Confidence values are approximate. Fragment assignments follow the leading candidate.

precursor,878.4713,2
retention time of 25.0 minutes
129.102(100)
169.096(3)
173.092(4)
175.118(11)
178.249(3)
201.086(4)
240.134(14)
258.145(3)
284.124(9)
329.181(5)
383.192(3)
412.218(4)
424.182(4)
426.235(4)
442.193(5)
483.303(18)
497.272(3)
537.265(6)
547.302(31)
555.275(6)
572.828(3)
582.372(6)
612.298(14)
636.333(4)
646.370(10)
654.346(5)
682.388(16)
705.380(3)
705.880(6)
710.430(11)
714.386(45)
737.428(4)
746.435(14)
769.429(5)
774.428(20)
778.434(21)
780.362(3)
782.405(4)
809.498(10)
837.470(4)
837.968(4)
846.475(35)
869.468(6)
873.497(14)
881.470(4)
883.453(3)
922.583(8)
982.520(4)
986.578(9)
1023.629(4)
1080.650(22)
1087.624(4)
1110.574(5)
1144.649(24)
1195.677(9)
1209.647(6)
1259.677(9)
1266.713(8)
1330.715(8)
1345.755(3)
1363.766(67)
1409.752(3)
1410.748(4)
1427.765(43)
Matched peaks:
175.118: y1 +R
547.302: y4 +PM[Oxidation]K
646.370: y5 +V
774.428: y6 +Q
873.497: y7 +V
986.578: y8 +L
1087.624: y9 +T
1144.649: y10 +G
572.828: y10++
1259.677: y11 +D
1330.715: y12 +A
1427.765: y13 +P
714.386: y13++
778.434: y14++ +K
201.086: b2 +AE
329.181: b3 +K
426.235: b4 +P
497.272: b5 +A
612.298: b6 +D
883.453: b9 +GTL
982.520: b10 +V
1110.574: b11 +Q
1209.647: b12 +V
483.303: y4-CH4SO
582.372: y5-CH4SO
710.430: y6-CH4SO
809.498: y7-CH4SO
922.583: y8-CH4SO
1023.629: y9-CH4SO
1080.650: y10-CH4SO
1195.677: y11-CH4SO
1266.713: y12-CH4SO
1363.766: y13-CH4SO
1409.752: y13-H2O
1410.748: y13-NH3
682.388: y13-CH4SO++
705.380: y13-H2O++
705.880: y13-NH3++
746.435: y14-CH4SO++
769.429: y14-H2O++
782.405: b15-H2O++
173.092: a2
846.475: precursor-CH4SO++
869.468: precursor-H2O++
169.096: PA internal
240.134: EK-H2O internal
258.145: EK internal
284.124: PAD internal
412.218: KPAD internal
442.193: PADGT internal
555.275: PADGTL internal
Top hit: AEKPADGTLVQVPM[Oxidation]KR
P(correct): 99%
Modifications: oxidation on M14
Chemical formula: C75H130N22O24S
Monoisotopic mass: 1754.9349 Da
Mass error: -3.9 ppm
Neutral mass: 1754.928 Da
Stretches of unproven order: A1-E2, P13-K15

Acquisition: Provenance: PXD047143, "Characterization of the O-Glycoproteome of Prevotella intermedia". The sample was taken from Prevotella intermedia ATCC 25611 = DSM 20706. Experimental condition: strain: ATCC 25611. The enzyme used for digestion was trypsin. Tandem mass spectra were obtained on Orbitrap Fusion Lumos.